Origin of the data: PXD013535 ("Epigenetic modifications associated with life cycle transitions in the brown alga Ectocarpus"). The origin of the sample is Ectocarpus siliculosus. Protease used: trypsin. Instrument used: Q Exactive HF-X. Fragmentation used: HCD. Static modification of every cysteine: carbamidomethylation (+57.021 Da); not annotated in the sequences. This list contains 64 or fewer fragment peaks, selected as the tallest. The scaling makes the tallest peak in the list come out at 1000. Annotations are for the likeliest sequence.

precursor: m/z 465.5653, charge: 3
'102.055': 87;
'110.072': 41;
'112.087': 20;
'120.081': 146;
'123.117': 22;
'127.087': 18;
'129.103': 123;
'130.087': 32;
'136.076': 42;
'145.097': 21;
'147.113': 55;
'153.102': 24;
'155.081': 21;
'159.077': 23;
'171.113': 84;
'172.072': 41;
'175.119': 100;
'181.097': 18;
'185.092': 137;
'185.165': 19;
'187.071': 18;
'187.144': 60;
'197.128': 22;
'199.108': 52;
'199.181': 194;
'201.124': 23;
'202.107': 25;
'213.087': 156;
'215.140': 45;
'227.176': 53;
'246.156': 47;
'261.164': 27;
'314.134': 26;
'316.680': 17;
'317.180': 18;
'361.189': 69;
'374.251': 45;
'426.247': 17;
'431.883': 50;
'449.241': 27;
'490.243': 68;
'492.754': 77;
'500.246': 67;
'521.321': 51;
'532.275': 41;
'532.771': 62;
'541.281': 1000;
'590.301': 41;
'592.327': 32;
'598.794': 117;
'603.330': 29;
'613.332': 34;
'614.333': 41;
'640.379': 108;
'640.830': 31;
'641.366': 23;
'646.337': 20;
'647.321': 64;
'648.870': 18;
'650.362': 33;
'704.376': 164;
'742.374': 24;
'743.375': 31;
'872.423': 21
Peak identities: 175.12 -> y1 +R; 592.33 -> y4 +FNR; 449.24 -> y7^2 +SFA; 492.75 -> y8^2 +S; 541.28 -> y9^2 +P; 361.19 -> y9^3; 598.79 -> y10^2 +D; 647.32 -> y11^2 +P; 431.88 -> y11^3; 199.11 -> b2 +TP; 314.13 -> b3 +D; 646.34 -> y5-NH3; 532.28 -> y9-H2O^2; 532.77 -> y9-NH3^2; 181.10 -> b2-H2O; 171.11 -> a2; 185.09 -> internal-PS; 213.09 -> internal-PD; 112.09 -> imm(R-NH3); 120.08 -> imm(F)
Best match: TPDPSSFAFNRR
Assignment confidence: almost certain, 99%
Competing matches: nothing close
PTMs: none
Molecular formula: C61H91N19O19
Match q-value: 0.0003
Protein: PsbP C-terminal domain-containing protein (Esi_0038_0085, D8LLZ3)
Location: 212-223
Protein's organism: Ectocarpus siliculosus
Precursor neutral mass: 1393.674 Da
Likely also present: DRLDLEEFKAR, charge 3, m/z 464.58; its peaks: 246.16 -> y2; 374.25 -> y3; 500.25 -> b4; 521.32 -> y4; 613.33 -> b5; 650.36 -> y5; 742.37 -> b6